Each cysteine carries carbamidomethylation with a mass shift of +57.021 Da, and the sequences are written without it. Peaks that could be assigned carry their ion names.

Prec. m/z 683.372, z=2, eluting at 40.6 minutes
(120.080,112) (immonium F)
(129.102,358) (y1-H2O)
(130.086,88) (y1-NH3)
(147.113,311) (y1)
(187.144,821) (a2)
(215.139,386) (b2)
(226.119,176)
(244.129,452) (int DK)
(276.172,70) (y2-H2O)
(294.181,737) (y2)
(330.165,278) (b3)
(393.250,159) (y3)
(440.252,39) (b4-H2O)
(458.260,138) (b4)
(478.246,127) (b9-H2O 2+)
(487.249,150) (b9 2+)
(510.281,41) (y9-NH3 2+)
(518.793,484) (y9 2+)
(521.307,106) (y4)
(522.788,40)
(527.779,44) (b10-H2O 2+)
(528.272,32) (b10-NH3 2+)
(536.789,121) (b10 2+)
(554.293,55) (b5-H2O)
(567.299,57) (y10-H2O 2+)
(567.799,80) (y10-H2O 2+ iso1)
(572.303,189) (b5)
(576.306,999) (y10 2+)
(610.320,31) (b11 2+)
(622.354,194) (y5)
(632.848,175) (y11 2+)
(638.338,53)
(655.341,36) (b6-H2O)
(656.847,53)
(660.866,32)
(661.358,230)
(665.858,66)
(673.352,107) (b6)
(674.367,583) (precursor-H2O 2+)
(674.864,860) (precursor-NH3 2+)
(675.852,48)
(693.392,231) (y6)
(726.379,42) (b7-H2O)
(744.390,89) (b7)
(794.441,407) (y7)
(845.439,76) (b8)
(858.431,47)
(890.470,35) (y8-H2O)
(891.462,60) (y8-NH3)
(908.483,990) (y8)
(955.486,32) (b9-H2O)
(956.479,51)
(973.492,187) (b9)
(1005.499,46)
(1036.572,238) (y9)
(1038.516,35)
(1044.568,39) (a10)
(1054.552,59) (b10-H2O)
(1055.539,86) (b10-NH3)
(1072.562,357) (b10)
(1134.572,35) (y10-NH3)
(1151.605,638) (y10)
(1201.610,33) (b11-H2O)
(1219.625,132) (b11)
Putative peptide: TLDKNTATQVFK - almost certain, 99%
Modifications: none
Molecular formula: C60H100N16O20
Intensity explained: 93%
Backbone bonds with an ion: 11 of 11
Organism: Schizosaccharomyces pombe

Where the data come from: Species: Schizosaccharomyces pombe. Proteins were subjected to digestion with trypsin. Mass spectrometer: LTQ Orbitrap Elite. Fragmentation method: HCD.